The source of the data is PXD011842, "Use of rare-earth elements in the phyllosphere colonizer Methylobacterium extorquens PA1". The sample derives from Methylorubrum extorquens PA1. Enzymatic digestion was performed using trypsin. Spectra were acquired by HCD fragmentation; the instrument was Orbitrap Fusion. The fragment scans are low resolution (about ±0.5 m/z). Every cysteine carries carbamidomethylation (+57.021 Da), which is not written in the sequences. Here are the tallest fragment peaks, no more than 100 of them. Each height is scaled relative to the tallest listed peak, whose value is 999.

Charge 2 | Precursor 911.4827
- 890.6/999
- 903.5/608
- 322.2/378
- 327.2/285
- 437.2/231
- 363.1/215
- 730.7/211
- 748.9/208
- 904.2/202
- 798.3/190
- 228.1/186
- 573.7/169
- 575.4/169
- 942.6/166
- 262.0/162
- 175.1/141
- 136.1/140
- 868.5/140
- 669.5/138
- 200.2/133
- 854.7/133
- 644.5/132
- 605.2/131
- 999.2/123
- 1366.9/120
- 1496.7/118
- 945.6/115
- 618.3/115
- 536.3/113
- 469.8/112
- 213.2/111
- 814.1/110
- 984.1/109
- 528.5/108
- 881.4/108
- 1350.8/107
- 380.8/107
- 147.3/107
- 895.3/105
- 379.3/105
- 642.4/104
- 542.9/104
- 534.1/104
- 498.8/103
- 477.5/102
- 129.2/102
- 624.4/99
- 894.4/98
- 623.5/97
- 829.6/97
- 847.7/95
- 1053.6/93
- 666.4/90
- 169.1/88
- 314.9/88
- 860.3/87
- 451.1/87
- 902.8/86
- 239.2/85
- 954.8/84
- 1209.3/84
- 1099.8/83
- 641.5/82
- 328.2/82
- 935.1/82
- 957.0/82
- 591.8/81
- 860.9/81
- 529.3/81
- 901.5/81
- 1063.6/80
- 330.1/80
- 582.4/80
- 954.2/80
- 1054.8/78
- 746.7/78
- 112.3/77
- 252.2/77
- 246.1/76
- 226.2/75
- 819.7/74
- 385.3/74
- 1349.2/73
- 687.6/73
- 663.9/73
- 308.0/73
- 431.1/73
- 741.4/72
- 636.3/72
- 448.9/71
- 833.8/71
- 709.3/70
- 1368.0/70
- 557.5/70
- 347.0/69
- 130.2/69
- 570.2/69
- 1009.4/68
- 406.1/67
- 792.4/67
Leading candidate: NLVEGQKVSYEVLTDK, probability 0.99
Mods: none | Precursor error: -0.6 ppm | Matched intensity: 18% | Protein match: Cold-shock protein (cspA, A0A1S1P6F4) | Protein's organism: Methylorubrum extorquens | Measured neutral mass: 1820.951 Da
Peak identities: 129.2 = y1-H2O, 136.1 = immonium Y, 200.2 = a2, 228.1 = b2, 262.0 = y2, 327.2 = b3, 363.1 = y3, 575.4 = y5, 624.4 = b6-NH3 or b11²⁺, 741.4 = a7, 854.7 = y15²⁺, 868.5 = b8, 1053.6 = y9, 1054.8 = y9 13C, 1366.9 = y12, 1368.0 = y12 13C